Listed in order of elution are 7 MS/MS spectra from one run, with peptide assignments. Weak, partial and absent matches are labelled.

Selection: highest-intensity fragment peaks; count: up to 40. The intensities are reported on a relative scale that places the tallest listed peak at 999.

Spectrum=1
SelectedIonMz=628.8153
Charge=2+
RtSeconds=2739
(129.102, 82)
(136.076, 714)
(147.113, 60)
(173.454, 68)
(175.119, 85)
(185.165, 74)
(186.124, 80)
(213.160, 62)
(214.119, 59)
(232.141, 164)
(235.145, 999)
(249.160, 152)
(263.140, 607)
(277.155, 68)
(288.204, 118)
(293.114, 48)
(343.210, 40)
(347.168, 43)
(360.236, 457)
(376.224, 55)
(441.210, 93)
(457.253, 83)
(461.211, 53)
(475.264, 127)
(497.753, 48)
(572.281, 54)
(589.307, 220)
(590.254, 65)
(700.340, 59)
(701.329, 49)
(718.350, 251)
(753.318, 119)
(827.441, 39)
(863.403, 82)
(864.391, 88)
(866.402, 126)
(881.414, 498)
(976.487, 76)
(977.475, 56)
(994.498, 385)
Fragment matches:
y_1 +K: 147.113
y_3 +GR: 360.236
y_4 +N(deam): 475.264
y_5 +N: 589.307
y_6 +E: 718.350
y_7 +Y: 881.414
y_7^2: 441.210
y_8 +I: 994.498
y_8^2: 497.753
b_2 +YV: 263.140
b_3 +I: 376.224
y_1-18: 129.102
y_3-17: 343.210
y_4-18: 457.253
y_5-17: 572.281
y_6-18: 700.340
y_6-17: 701.329
y_7-18: 863.403
y_7-17: 864.391
y_8-18: 976.487
y_8-17: 977.475
a_2: 235.145
int VI-28: 185.165
int VI: 213.160
int IY-28: 249.160
int IY: 277.155
int YE: 293.114
imm. Y: 136.076
Best hit: YVIYENN(deam)GRK
Estimated confidence: very strong

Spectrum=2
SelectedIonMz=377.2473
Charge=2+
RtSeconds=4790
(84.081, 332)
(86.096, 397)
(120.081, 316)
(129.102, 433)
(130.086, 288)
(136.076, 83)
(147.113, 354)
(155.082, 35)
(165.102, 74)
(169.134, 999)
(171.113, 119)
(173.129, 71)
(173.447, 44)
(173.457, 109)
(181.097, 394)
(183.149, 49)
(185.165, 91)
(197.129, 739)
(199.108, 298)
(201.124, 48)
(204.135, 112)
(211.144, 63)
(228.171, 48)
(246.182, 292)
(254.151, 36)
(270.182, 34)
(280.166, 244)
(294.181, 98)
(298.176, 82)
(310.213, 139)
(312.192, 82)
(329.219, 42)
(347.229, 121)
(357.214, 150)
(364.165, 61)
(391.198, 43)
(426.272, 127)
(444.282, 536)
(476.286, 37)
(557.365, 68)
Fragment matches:
y_1 +K: 147.113
y_2 +V: 246.182
y_3 +T: 347.229
y_4 +P: 444.282
y_5 +I: 557.365
b_2 +PV: 197.129
b_3 +I: 310.213
y_1-18: 129.102
y_1-17: 130.086
y_2-18: 228.171
y_3-18: 329.219
y_4-18: 426.272
y_5-18^2: 270.182
a_2: 169.134
int PT-28: 171.113
int TV-28: 173.129
int PT-18: 181.097
int IP-28: 183.149
int PT: 199.108
int TV: 201.124
int IP: 211.144
int PTV-18: 280.166
int IPT-18: 294.181
int PTV: 298.176
int IPT: 312.192
imm. K-17: 84.081
imm. L/I: 86.096
Best hit: PVIPTVK
Estimated confidence: very strong

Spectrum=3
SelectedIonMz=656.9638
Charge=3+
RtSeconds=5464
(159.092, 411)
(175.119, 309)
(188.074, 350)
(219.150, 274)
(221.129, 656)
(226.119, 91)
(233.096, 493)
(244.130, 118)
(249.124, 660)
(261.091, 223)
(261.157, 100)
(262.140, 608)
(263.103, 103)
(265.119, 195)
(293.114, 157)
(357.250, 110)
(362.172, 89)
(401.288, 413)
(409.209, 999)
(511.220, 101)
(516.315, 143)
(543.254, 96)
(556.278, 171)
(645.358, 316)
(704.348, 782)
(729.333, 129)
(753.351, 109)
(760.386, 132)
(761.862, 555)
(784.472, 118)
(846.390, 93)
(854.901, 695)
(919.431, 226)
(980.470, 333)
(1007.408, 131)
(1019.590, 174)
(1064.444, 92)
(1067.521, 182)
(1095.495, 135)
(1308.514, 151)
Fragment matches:
y_1 +R: 175.119
y_3 +IL: 401.288
y_4 +D: 516.315
y_5 +E: 645.358
y_6 +D: 760.386
y_8 +GY: 980.470
y_9 +D: 1095.495
y_12^2 +GRV: 704.348
y_13^2 +N(deam): 761.862
y_14^2 +W: 854.901
y_15^2 +E: 919.431
b_2 +ME: 261.091
y_13-17^2: 753.351
y_14-17^2: 846.390
a_2: 233.096
imm. W: 159.092
Best hit: MEWN(deam)GRVDGYDEDILR
Estimated confidence: very strong

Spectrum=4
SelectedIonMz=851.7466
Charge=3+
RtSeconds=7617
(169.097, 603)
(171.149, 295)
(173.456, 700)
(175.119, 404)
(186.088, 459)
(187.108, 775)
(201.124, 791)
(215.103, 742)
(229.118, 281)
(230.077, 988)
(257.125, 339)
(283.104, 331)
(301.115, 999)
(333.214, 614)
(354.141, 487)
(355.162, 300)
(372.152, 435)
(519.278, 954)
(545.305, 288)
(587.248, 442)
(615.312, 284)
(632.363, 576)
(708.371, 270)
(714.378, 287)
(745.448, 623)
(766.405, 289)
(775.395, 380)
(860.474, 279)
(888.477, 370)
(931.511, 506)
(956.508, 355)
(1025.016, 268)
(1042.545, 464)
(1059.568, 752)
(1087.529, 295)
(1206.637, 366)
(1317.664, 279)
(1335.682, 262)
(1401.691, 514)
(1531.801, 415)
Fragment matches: none
Best hit: not identified

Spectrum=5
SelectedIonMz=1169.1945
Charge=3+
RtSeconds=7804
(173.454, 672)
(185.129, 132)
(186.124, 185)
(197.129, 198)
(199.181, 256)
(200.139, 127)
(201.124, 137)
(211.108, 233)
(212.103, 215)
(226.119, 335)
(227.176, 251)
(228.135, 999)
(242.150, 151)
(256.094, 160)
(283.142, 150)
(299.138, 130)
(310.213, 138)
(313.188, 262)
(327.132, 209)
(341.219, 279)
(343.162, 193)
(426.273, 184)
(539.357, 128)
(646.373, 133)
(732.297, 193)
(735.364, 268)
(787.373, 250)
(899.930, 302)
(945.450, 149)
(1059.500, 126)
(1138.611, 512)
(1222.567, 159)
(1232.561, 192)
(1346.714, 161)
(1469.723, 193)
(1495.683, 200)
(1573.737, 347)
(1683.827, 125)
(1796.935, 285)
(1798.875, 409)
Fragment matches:
y_9: 945.450
y_10 +N: 1059.500
y_11 +Y: 1222.567
y_13 +SW: 1495.683
y_2-18: 186.124
b_3-18: 256.094
b_4-18: 327.132
Best hit: DGTAFYYTLPNSGNFDFVSWYNANFNHSAGK at M+1
Estimated confidence: weak

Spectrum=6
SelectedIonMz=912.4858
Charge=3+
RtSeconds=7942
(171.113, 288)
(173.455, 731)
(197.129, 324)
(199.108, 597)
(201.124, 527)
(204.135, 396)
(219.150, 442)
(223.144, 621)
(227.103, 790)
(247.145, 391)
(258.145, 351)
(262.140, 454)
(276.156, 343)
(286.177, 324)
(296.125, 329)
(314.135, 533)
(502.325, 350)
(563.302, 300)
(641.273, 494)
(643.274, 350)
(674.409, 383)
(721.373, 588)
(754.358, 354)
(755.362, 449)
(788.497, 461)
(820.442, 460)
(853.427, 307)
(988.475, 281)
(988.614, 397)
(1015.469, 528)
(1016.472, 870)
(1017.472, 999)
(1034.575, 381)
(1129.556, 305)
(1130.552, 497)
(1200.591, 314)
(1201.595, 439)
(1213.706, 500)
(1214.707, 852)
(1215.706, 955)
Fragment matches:
y_2 +GK: 204.135
y_8: 853.427
b_2 +FV: 247.145
y_3-17: 286.177
a_2: 219.150
Best hit: FVLGGAANVIN(deam)NLAALGANVYC(cam)GGLVGK at M+2
Estimated confidence: very weak
Close rivals: FVLGGAANVINN(deam)LAALGANVYC(cam)GGLVGK at M+2 [very weak]; FVLGGAAN(deam)VINNLAALGANVYC(cam)GGLVGK at M+2 [very weak]; FVLGGAANVINNLAALGAN(deam)VYC(cam)GGLVGK at M+2 [very weak]

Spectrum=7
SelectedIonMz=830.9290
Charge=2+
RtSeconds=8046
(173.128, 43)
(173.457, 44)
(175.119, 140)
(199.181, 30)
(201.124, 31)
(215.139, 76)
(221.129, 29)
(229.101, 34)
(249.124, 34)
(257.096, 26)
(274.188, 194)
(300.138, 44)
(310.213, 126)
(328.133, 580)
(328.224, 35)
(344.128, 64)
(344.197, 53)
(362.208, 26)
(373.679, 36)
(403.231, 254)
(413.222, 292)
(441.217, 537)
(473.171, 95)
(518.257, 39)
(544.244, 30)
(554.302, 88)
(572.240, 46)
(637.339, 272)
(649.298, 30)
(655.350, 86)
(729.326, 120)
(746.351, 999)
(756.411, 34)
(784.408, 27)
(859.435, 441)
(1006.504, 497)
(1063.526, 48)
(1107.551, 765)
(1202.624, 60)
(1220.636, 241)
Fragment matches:
y_1 +R: 175.119
y_2 +V: 274.188
y_3 +E: 403.231
y_4 +D: 518.257
y_5 +M: 649.298
y_6 +P: 746.351
y_7 +L: 859.435
y_8 +F: 1006.504
y_9 +T: 1107.551
y_10 +L: 1220.636
b_2 +C(pyrocam)L: 257.096
b_3 +A: 328.133
b_4 +L: 441.217
b_5 +L: 554.302
b_6 +T: 655.350
y_6-17: 729.326
y_10-18: 1202.624
b_6-18: 637.339
b_7-18: 784.408
a_2: 229.101
a_3: 300.138
a_4: 413.222
int LT: 215.139
int TF-28: 221.129
int TF: 249.124
int LLT-18: 310.213
int LLT: 328.224
int PMD: 344.128
int LTF-18: 344.197
int LTF: 362.208
int PMDE: 473.171
int PMDEV: 572.240
Best hit: C(pyrocam)LALLTFLPMDEVR
Estimated confidence: moderate

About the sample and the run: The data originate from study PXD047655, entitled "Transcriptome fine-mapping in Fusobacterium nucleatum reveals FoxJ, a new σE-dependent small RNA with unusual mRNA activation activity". The material is from Fusobacterium nucleatum subsp. nucleatum ATCC 23726. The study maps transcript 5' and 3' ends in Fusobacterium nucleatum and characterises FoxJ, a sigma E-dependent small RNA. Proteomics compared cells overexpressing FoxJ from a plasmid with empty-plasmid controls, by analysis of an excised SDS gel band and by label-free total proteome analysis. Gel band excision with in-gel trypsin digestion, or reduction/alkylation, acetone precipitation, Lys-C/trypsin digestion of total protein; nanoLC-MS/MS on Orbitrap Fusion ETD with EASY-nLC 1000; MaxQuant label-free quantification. Conditions of this sample: strain: ATCC 23726; material: cells; genome: NZ_CP028109.1. Protease: trypsin. Acquisition: HCD on Orbitrap Fusion.